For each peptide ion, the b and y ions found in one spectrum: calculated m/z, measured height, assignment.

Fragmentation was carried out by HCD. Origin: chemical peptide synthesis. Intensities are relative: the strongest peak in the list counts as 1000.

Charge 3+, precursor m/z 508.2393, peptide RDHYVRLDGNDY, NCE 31
#1 182.081	270 y1
#2 205.101	40 b3 2+
#3 272.135	90 b2
#4 286.632	40 b4 2+
#5 297.108	90 y2
#6 336.167	10 b5 2+
#7 409.194	120 b3
#8 414.217	50 b6 2+
#9 528.273	180 b8 2+
#10 556.783	110 b9 2+
#11 572.258	20 b4
#12 613.805	440 b10 2+
#13 671.326	1000 b5

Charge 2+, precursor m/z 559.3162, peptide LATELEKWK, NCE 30
#1 147.113	140 y1
#2 185.128	570 b2
#3 286.176	110 b3
#4 333.192	210 y2
#5 352.211	30 y5 2+
#6 415.219	80 b4
#7 416.732	40 y6 2+
#8 461.287	190 y3
#9 467.256	790 y7 2+
#10 502.774	510 y8 2+
#11 590.330	220 y4
#12 657.345	20 b6
#13 703.414	520 y5
#14 832.456	360 y6
#15 933.504	1000 y7
#16 971.520	70 b8
#17 1004.541	360 y8

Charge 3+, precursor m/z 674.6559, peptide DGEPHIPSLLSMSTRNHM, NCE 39
#1 150.058	350 y1
#2 173.056	180 b2
#3 287.117	200 y2
#4 302.098	160 b3
#5 373.174	90 y6 2+
#6 373.677	30 b7 2+
#7 399.151	50 b4
#8 401.160	60 y3
#9 438.694	60 y7 2+
#10 482.210	90 y8 2+
#11 536.210	870 b5
#12 538.752	50 y9 2+
#13 557.261	70 y4
#14 595.294	30 y10 2+
#15 638.810	50 y11 2+
#16 639.313	30 b12 2+
#17 649.294	820 b6
#18 658.309	170 y5
#19 687.337	250 y12 2+
#20 743.879	30 y13 2+
#21 745.341	670 y6
#22 746.347	260 b7
#23 833.379	290 b8
#24 876.381	370 y7
#25 963.414	1000 y8
#26 1059.547	90 b10
#27 1076.498	240 y9
#28 1146.579	30 b11
#29 1189.582	50 y10
#30 1276.614	50 y11
#31 1277.620	40 b12
#32 1373.666	100 y12

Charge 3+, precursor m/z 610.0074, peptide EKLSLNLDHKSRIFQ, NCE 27
#1 147.076	230 y1
#2 258.145	70 b2
#3 294.145	30 y2
#4 371.229	130 b3
#5 389.732	10 y6 2+
#6 458.261	470 b4
#7 515.775	40 y8 2+
#8 572.317	30 y9 2+
#9 589.830	20 b10 2+
#10 629.339	150 y10 2+
#11 650.362	150 y5
#12 685.881	150 y11 2+
#13 729.397	660 y12 2+
#14 767.939	10 b13 2+
#15 778.457	110 y6
#16 785.939	1000 y13 2+
#17 841.473	50 b14 2+
#18 849.986	20 y14 2+
#19 913.499	60 b8
#20 915.516	50 y7
#21 1030.543	40 y8

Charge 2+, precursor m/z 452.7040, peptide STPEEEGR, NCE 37
#1 175.119	120 y1
#2 189.087	170 b2
#3 232.140	300 y2
#4 358.664	470 y6 2+
#5 361.183	230 y3
#6 490.226	650 y4
#7 619.268	1000 y5
#8 716.321	820 y6

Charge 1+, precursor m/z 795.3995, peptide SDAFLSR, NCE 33
#1 175.119	190 y1
#2 203.066	30 b2
#3 262.151	30 y2
#4 274.103	250 b3
#5 375.235	20 y3
#6 421.172	180 b4
#7 522.303	20 y4
#8 534.256	40 b5
#9 593.341	1000 y5

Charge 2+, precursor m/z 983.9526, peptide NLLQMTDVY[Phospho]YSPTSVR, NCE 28
#1 175.119	140 y1
#2 228.134	540 b2
#3 341.218	620 b3
#4 469.277	130 b4
#5 559.320	520 y5
#6 600.317	160 b5
#7 646.352	330 y6
#8 809.415	430 y7
#9 1052.445	690 y8
#10 1151.513	420 y9
#11 1266.540	640 y10
#12 1367.588	1000 y11
#13 1498.628	650 y12
#14 1739.771	70 y14